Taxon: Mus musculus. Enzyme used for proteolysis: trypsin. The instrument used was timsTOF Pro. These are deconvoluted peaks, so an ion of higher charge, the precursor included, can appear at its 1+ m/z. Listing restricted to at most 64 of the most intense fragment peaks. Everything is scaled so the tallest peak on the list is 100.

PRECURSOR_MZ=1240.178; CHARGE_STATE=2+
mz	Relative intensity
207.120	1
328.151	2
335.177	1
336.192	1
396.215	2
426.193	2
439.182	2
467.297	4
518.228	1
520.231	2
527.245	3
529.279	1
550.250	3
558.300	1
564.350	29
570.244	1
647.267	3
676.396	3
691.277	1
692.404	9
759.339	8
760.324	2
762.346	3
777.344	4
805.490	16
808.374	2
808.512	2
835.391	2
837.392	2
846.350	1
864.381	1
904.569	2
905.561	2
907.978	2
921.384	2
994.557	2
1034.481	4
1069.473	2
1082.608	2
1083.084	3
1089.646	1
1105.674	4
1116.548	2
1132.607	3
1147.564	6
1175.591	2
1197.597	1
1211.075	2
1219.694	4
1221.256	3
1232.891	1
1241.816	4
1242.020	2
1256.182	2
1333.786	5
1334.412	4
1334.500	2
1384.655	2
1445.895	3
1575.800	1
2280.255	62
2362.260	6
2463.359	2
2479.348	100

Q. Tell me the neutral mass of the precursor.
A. The m/z less the proton mass (1.00728), all multiplied by 2, is 2478.341 Da.

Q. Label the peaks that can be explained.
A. 328.151 = int(PET), 426.193 = b4, 439.182 = int(TSYS), 467.297 = y4, 527.245 = b5, 564.350 = y5, 692.404 = y6, 759.339 = b7-H2O, 760.324 = b7-NH3, 777.344 = b7, 805.490 = y7, 846.350 = b8-H2O, 864.381 = b8, 904.569 = y8, 921.384 = b9, 1034.481 = b10, 1083.084 = y20-H2O²⁺, 1147.564 = b11, 1219.694 = y11, 1445.895 = y13, 1575.800 = b15, 2280.255 = y21, 2362.260 = b22, 2479.348 = precursor

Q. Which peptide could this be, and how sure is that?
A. AQPETSYSGLLIDSLVLQPHVLV
Conf.: near certain
Competing matches: none close